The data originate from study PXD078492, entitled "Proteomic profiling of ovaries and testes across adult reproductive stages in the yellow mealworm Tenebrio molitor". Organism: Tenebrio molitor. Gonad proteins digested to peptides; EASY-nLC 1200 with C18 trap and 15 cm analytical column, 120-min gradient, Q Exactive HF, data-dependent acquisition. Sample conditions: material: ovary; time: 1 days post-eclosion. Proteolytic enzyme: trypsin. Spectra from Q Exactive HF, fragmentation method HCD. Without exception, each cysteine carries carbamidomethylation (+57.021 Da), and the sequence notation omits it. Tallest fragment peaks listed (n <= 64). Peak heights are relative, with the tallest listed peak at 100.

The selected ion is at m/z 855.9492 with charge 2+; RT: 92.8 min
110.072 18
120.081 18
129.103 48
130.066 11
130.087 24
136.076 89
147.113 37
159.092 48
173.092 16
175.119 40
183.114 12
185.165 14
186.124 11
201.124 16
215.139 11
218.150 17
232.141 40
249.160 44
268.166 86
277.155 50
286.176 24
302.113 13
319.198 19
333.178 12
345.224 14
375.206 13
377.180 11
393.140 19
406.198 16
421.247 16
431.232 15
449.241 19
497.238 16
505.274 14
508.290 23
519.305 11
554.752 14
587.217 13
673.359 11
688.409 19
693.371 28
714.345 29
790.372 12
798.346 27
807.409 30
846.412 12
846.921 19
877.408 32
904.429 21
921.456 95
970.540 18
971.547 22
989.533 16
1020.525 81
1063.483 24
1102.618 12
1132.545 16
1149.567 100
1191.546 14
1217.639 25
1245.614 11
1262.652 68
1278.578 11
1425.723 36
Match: ATIYLEVNNGQYLGR, strong, 90%
Mods: none; Formula: C76H119N21O24; Calculated mass: 1709.8737 Da; Matched intensity: 58%; Backbone bonds with an ion: 12 of 14; Precursor neutral mass: 1709.884 Da; Residues the ladder does not order: A1-T2, G10-Q11
Marked peaks:
110.072 18 none
120.081 18 none
129.103 48 none
130.066 11 none
130.087 24 none
136.076 89 Imm-Y
147.113 37 none
159.092 48 none
173.092 16 b(2)
175.119 40 y(1)
183.114 12 none
185.165 14 none
186.124 11 none
201.124 16 none
215.139 11 internal-TI
218.150 17 none
232.141 40 y(2)
249.160 44 internal-IY-CO
268.166 86 b(3)-H2O
277.155 50 internal-IY
286.176 24 b(3)
302.113 13 none
319.198 19 none
333.178 12 none
345.224 14 y(3)
375.206 13 none
377.180 11 none
393.140 19 none
406.198 16 internal-YLE
421.247 16 a(4)
431.232 15 b(4)-H2O
449.241 19 b(4)
497.238 16 none
505.274 14 none
508.290 23 y(4)
519.305 11 none
554.752 14 none
587.217 13 none
673.359 11 b(6)-H2O
688.409 19 none
693.371 28 y(6)
714.345 29 none
790.372 12 none
798.346 27 none
807.409 30 y(7)
846.412 12 none
846.921 19 none
877.408 32 none
904.429 21 y(8)-NH3
921.456 95 y(8)
970.540 18 none
971.547 22 none
989.533 16 none
1020.525 81 y(9)
1063.483 24 none
1102.618 12 none
1132.545 16 y(10)-NH3
1149.567 100 y(10)
1191.546 14 none
1217.639 25 none
1245.614 11 y(11)-NH3
1262.652 68 y(11)
1278.578 11 none
1425.723 36 y(12)
Looks chimeric with: RAEIEDYWQSLTAK (2+), giving 147.113 [y(1)] | 218.150 [y(2)] | 319.198 [y(3)] | 714.345 [b(6)] | 877.408 [b(7)] | 1063.483 [b(8)] | 1191.546 [b(9)] | 1278.578 [b(10)]